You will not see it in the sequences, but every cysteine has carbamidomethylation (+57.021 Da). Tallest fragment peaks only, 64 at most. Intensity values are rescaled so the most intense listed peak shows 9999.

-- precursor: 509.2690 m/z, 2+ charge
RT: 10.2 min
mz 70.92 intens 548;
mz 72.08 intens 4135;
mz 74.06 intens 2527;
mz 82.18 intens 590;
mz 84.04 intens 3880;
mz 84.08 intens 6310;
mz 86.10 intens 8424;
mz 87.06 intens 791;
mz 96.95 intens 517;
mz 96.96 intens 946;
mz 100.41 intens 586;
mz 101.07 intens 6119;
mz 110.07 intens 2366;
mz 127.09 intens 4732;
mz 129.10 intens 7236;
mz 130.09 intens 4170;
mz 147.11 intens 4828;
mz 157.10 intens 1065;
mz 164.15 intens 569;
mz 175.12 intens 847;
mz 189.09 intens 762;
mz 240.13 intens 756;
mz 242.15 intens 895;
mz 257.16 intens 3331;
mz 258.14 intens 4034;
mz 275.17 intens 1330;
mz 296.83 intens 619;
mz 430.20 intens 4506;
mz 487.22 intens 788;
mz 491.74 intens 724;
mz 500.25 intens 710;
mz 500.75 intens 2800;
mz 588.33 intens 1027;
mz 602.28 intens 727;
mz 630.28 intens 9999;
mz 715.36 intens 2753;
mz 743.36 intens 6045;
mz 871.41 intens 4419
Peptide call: RTGN[Deamidated]AEIQK
Confidence: 98%
Lower-ranked matches: none in contention
PTMs: deamidation on N4
Elemental formula: C41H72N14O16
Matched intensity: 73%
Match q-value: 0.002
From protein: Plakophilin-1 (PKP1, Q13835)
Position in protein: 340-348
Neutral mass: 1016.523 Da
Stretches of unproven order: R1-N4, A5-E6
Fragment ions: Imm-T at 74.06 | Imm-E-H2O at 84.04 | Imm-K-NH3 at 84.08 | Imm-L/I at 86.10 | Imm-Q at 101.07 | y1-H2O at 129.10 | y1-NH3 at 130.09 | y1 at 147.11 | IQ internal at 242.15 | y2-H2O at 257.16 | y2-NH3 at 258.14 | y2 at 275.17 | b4 at 430.20 | parent-NH3^2+ at 500.75 | y5 at 588.33 | a6 at 602.28 | b6 at 630.28 | b7 at 743.36

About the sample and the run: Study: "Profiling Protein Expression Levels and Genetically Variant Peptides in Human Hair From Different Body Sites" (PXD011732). The biological source of the sample is Homo sapiens. Digested with trypsin. The peptide ions were fragmented by HCD; the mass spectrometer was Q Exactive.